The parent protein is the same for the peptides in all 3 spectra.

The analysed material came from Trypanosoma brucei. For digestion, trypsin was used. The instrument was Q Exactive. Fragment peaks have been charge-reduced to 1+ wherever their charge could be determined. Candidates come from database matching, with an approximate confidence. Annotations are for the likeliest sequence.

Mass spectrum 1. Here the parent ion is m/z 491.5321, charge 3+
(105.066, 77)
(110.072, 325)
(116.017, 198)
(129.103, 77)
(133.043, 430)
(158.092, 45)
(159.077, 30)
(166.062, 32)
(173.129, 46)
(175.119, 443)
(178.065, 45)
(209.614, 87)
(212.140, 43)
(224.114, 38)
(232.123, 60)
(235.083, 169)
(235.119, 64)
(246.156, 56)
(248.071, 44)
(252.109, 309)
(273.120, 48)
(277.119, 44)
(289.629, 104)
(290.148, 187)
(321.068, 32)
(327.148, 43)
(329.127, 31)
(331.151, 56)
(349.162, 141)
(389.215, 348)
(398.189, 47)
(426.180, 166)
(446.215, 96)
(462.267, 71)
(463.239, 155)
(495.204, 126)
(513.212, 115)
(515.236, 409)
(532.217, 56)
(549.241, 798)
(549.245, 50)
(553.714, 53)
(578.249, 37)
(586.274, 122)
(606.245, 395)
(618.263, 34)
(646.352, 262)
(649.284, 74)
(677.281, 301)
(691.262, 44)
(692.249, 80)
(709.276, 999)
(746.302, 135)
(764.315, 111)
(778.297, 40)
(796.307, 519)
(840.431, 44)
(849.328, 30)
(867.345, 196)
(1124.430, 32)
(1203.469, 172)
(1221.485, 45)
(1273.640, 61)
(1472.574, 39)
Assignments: 175.119 = y1 +R; 290.148 = y2 +D; 389.215 = y3 +V; 549.245 = y4 +C[Carbamidomethyl]; 709.276 = y5 +C[Carbamidomethyl]; 796.307 = y6 +S; 867.345 = y7 +A; 1124.430 = y9 +PC[Carbamidomethyl]; 1221.485 = y10 +P; 252.109 = b2 +NH; 349.162 = b3 +P; 446.215 = b4 +P; 606.245 = b5 +C[Carbamidomethyl]; 677.281 = b6 +A; 764.315 = b7 +S; 158.092 = y1-NH3; 273.120 = y2-NH3; 532.217 = y4-NH3; 691.262 = y5-H2O; 692.249 = y5-NH3; 778.297 = y6-H2O; 849.328 = y7-H2O; 553.714 = y9-H2O(2+); 1203.469 = y10-H2O; 235.083 = b2-NH3; 331.151 = b3-H2O; 746.302 = b7-H2O; 224.114 = a2; 578.249 = a5; 649.284 = a6; 159.077 = int. AS; 235.119 = int. HP; 248.071 = int. SC[Carbamidomethyl]; 321.068 = int. C[Carbamidomethyl]C[Carbamidomethyl]; 329.127 = int. PC[Carbamidomethyl]A; 426.180 = int. PPC[Carbamidomethyl]A; 513.212 = int. PPC[Carbamidomethyl]AS; 110.072 = Imm-H; 133.043 = Imm-C(cam)
Matches: {"NHPPC[Carbamidomethyl]ASC[Carbamidomethyl]C[Carbamidomethyl]VDR": "very high"}

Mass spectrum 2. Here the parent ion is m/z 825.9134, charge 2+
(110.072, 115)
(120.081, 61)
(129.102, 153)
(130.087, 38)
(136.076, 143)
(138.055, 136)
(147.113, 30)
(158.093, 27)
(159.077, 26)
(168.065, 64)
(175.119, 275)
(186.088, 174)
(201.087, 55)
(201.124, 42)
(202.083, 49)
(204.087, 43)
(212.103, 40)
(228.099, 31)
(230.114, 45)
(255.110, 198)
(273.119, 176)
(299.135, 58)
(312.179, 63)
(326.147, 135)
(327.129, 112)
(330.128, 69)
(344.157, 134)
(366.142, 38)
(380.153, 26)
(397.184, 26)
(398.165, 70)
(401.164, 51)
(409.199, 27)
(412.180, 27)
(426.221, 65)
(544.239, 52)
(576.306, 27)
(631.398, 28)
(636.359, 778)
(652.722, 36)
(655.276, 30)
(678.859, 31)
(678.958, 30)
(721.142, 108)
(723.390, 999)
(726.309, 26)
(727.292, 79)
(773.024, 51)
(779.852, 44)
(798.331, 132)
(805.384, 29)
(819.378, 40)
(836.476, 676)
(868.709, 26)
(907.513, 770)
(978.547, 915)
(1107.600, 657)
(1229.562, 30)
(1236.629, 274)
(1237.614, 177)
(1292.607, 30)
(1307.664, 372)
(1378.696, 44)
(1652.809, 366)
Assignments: 175.119 = y1 +R; 312.179 = y2 +H; 426.221 = y3 +N; 636.359 = y5 +PL; 723.390 = y6 +S; 836.476 = y7 +L; 907.513 = y8 +A; 978.547 = y9 +A; 1107.600 = y10 +E; 1236.629 = y11 +E; 1307.664 = y12 +A; 1378.696 = y13 +A; 186.088 = b2 +AN; 273.119 = b3 +S; 344.157 = b4 +A; 544.239 = b6 +AE; 409.199 = y3-NH3; 255.110 = b3-H2O; 326.147 = b4-H2O; 327.129 = b4-NH3; 397.184 = b5-H2O; 398.165 = b5-NH3; 655.276 = b7-H2O; 726.309 = b8-H2O; 727.292 = b8-NH3; 798.331 = b9-NH3; 158.093 = a2; 159.077 = int. SA; 201.087 = int. AE; 201.124 = int. LS; 202.083 = int. NS; 212.103 = int. SAA-H2O; 230.114 = int. SAA; 330.128 = int. AEE; 401.164 = int. AAEE; 110.072 = Imm-H
Matches: {"ANSAAEEAALSPLNHR": "very high"}

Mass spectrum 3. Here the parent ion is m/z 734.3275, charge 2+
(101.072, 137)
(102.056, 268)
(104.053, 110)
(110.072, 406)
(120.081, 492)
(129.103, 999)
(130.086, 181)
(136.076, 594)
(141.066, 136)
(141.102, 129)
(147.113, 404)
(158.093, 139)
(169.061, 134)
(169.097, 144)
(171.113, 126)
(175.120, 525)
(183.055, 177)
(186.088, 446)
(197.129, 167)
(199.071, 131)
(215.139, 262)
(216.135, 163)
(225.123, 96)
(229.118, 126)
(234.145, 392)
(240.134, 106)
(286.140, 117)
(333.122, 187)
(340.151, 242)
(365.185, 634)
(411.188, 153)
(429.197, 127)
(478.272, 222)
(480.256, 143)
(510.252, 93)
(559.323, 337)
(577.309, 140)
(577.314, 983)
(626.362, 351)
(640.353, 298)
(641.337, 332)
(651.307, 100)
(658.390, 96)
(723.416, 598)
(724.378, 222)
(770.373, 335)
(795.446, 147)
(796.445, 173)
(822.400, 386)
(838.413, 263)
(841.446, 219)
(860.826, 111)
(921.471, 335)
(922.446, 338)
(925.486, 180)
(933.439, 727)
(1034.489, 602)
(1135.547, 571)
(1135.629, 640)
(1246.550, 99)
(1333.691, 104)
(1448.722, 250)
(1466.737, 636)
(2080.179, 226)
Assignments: 147.113 = y1 +K; 234.145 = y2 +S; 365.185 = y3 +M; 478.272 = y4 +I; 641.337 = y5 +Y; 770.373 = y6 +E; 933.439 = y7 +Y; 1034.489 = y8 +T; 1135.547 = y9 +T; 186.088 = b2 +AN; 333.122 = b3 +M[Oxidation]; 129.103 = y1-H2O; 130.086 = y1-NH3; 216.135 = y2-H2O; 169.061 = b2-NH3; 158.093 = a2; 102.056 = Imm-E; 104.053 = Imm-M; 136.076 = Imm-Y
Matches: {"ANM[Oxidation]TTYEYIMSK": "very high"}

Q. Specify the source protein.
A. Palmitoyltransferase (Tb11.02.4090, Q385E7).

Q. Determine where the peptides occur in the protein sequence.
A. ANSAAEEAALSPLNHR (130-145), NHPPCASCCVDR (325-336), ANMTTYEYIMSK (544-555).

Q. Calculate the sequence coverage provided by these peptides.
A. Sequence coverage: 40/578 residues, 7%.